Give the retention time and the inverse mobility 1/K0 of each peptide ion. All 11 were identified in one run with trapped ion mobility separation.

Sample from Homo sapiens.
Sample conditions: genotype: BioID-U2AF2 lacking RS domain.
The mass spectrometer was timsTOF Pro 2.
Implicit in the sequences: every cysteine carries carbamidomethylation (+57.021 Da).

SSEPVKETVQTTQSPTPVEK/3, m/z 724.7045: 39.4 min, 1/K0 0.908
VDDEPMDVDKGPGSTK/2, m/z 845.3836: 37.9 min, 1/K0 1.072
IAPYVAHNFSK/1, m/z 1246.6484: 40.7 min, 1/K0 1.422
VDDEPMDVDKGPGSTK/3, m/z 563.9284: 37.8 min, 1/K0 0.883
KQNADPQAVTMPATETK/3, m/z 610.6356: 37.8 min, 1/K0 0.913
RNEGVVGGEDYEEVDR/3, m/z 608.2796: 42.1 min, 1/K0 0.877
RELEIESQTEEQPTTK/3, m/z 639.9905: 38.6 min, 1/K0 0.888
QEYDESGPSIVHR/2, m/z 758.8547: 38.6 min, 1/K0 1.014
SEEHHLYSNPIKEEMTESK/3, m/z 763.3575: 41.6 min, 1/K0 0.958
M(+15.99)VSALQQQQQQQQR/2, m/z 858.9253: 29.7 min, 1/K0 1.059
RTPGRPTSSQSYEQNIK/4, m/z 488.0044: 26.6 min, 1/K0 0.831